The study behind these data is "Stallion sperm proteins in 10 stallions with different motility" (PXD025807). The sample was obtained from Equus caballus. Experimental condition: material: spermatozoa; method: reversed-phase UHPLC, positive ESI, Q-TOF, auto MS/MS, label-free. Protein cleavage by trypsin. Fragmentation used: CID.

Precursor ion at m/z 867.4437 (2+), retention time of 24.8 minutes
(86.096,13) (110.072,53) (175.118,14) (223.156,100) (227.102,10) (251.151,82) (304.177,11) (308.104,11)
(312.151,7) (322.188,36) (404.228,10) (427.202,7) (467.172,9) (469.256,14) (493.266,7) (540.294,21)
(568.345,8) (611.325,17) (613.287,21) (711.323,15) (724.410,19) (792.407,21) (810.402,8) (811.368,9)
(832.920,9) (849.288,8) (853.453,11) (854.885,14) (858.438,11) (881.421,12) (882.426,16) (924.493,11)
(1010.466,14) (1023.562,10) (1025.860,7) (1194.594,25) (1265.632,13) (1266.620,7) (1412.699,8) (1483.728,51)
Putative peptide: HIAFAALEAVC[+57.0215]FQTR
ID confidence: 99%
Chemical formula: C78H120N22O21S; Theoretical neutral mass: 1732.8719 Da
Ion assignments: y1 = 175.118, y3 = 404.228, y5 = 711.323, y6 = 810.402, y7 = 881.421, y8 = 1010.466, y10 = 1194.594, y11 = 1265.632, y12 = 1412.699, y13 = 1483.728, b2 = 251.151, b3 = 322.188, b4 = 469.256, b5 = 540.294, b6 = 611.325, b7 = 724.410, b8 = 853.453, b9 = 924.493, b10 = 1023.562, b3-H2O = 304.177, a2 = 223.156, prec-H2O 2+ = 858.438, int. C[+57.0215]F = 308.104, imm(L/I) = 86.096, imm(H) = 110.072